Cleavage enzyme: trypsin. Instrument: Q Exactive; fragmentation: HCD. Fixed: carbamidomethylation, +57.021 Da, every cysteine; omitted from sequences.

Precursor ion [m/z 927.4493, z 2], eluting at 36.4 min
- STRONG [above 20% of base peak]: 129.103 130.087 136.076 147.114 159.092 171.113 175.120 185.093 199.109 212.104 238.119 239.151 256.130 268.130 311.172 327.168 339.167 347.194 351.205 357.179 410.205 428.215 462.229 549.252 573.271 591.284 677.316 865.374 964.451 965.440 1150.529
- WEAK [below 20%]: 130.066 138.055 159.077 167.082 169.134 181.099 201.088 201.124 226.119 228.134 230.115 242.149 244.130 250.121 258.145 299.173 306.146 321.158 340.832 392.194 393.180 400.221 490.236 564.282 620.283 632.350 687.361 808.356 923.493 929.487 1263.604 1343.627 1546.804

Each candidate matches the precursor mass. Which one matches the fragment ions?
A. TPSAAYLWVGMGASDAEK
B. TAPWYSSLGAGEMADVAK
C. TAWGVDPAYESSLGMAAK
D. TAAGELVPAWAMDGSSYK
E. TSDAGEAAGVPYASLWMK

TPSAAYLWVGMGASDAEK, labeled A.

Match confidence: 0.99
Interpreted peaks:
* 865.37 = y9
* 964.45 = y10
* 136.08 = imm. Y
* 1150.53 = y11
* 147.11 = y1
* 549.25 = y5
* 129.10 = y1-H2O
* 410.21 = b5-H2O
* 677.32 = y7
* 327.17 = int(PSAA)
* 268.13 = b3-H2O
* 238.12 = int(PSA-H2O)
* 428.22 = b5
* 171.11 = a2
* 212.10 = int(SAA-H2O)
* 199.11 = b2
* 347.19 = y3
* 573.27 = b6-H2O
* 256.13 = int(PSA)
* 591.28 = b6
* 339.17 = b4-H2O
* 357.18 = b4
* 462.23 = y4
* 130.09 = y1-NH3
* 185.09 = int(PS)
* 159.09 = imm. W
* 1263.60 = y12
* 808.36 = y8
* 167.08 = int(PS-H2O)
* 159.08 = int(SA)
* 400.22 = a5
* 258.15 = a3
* 306.15 = int(AAY)
* 230.12 = int(SAA)
* 490.24 = int(PSAAY)
* 393.18 = int(SAAY)
* 620.28 = y6
* 201.09 = int(AE)
* 181.10 = b2-H2O